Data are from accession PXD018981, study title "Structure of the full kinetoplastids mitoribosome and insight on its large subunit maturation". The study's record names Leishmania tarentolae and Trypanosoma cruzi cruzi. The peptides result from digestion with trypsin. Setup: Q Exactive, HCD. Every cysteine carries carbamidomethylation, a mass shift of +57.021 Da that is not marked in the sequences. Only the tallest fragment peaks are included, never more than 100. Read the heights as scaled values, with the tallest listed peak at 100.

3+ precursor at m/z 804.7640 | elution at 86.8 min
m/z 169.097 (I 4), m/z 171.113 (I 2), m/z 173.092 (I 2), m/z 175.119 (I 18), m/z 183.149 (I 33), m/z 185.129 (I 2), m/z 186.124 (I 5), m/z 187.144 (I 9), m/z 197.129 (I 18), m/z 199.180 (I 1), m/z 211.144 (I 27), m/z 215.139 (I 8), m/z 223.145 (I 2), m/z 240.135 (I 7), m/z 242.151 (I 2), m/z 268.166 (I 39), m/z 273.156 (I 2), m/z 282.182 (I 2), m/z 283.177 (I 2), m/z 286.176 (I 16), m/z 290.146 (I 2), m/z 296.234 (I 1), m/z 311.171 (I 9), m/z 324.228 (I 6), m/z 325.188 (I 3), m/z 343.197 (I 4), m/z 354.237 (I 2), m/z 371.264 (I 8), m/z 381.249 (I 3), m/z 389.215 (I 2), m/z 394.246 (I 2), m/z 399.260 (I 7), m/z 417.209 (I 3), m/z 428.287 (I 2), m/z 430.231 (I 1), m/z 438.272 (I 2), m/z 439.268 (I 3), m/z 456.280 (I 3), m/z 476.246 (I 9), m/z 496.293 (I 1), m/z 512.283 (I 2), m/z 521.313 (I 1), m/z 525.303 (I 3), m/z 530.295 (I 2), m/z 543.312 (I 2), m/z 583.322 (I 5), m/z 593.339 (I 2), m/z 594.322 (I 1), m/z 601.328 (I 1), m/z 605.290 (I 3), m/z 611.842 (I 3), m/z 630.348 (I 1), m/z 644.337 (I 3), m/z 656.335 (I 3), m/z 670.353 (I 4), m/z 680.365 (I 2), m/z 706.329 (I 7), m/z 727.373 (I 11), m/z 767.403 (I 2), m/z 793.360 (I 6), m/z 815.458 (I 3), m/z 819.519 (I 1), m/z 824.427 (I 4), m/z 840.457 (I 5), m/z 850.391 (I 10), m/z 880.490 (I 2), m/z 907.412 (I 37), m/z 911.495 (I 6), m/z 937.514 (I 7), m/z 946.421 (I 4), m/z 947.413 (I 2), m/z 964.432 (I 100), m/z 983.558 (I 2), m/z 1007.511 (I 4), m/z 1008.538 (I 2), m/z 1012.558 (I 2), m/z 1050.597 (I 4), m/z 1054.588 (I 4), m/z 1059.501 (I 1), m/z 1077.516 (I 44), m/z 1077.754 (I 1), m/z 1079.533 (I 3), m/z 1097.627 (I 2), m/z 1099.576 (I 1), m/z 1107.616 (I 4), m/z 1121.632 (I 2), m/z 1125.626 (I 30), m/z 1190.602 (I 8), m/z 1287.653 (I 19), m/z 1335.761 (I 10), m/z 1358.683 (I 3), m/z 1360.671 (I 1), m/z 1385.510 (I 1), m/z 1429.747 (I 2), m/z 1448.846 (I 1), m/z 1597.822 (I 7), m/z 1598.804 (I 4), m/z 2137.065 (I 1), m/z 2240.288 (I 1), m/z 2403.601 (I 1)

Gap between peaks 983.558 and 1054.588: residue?
A residue mass of 71.037, that of alanine (A), matches the observed gap of 71.030.

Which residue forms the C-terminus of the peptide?
Residue: arginine (R).

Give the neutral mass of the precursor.
The m/z less the proton mass (1.00728), all multiplied by 3, is 2411.270 Da.

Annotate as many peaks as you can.
y1 at 175.119, y2 at 290.146, y3 at 389.215, y4 at 476.246, y5 at 605.290, y6 at 706.329, y7 at 793.360, y8 at 850.391, y9 at 907.412, y10 at 964.432, y11 at 1077.516, y12 at 1190.602, y13 at 1287.653, y13++ at 644.337, y14 at 1358.683, y17 at 1597.822, y22++ at 1007.511, y24++ at 1099.576, b2 at 215.139, b3 at 286.176, b4 at 399.260, b5 at 456.280, b6 at 543.312, b7 at 630.348, b9 at 815.458, b11 at 983.558, b12 at 1054.588, b13 at 1125.626, b14++ at 611.842, b15 at 1335.761, b16 at 1448.846, y10-H2O at 946.421, y10-NH3 at 947.413, y11-H2O at 1059.501, b2-H2O at 197.129, b3-H2O at 268.166, b4-H2O at 381.249, b5-H2O at 438.272, b6-H2O at 525.303, b13-H2O at 1107.616, a2 at 187.144, a4 at 371.264, a5 at 428.287, a13 at 1097.627, int(PA) at 169.097, int(LG) at 171.113, int(TA) at 173.092, int(PI-CO) at 183.149, int(AL) at 185.129, int(GK) at 186.124, int(PI) at 211.144, int(PAA) at 240.135, int(ALG) at 242.151, int(SGK) at 273.156, int(API) at 282.182, int(GKP) at 283.177, int(PAAA) at 311.171, int(PII) at 324.228, int(TALG) at 343.197

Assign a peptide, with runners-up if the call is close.
LTALGSSGKPAAAPIIGGGSTESVDR 0.99

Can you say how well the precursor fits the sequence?
Using the theoretical m/z of 804.7625, one obtains an error of +1.9 ppm.

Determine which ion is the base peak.
m/z 964.432 = y10; the last 10 residues (GGGSTESVDR), charge 1+.